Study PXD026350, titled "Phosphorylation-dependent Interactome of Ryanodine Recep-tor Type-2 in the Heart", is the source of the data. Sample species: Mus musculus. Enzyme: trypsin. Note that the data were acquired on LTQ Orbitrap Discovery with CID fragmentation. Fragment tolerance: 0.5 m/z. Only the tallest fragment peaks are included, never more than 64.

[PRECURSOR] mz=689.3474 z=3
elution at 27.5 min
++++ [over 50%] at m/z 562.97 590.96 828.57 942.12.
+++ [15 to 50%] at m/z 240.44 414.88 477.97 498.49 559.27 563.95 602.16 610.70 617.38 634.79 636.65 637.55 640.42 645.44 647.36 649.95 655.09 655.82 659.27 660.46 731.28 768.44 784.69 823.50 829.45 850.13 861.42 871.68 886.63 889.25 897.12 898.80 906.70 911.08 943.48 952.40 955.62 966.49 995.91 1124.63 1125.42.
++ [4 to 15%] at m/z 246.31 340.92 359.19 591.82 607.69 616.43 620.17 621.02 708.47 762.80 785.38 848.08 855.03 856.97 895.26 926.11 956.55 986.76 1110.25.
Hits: {"[Carbamidomethyl]-TPQDAEKDPAKPEQVEAR": 0.25, "TPQD[Carbamidomethyl]AEKDPAKPEQVEAR": 0.05, "anything else": 0.70}
Positional isomers that this scan does not fully resolve.
Observed mass: 2065.020 Da
Ions assigned, taking the likeliest candidate: y2 at 246.31, y6 at 731.28, y7 at 828.57, y10 at 1124.63, y10^2 at 562.97, y14^2 at 784.69, y17^3 at 636.65, b16^2 at 911.08, b11^2 or y11^2 at 620.17, y7 iso1 at 829.45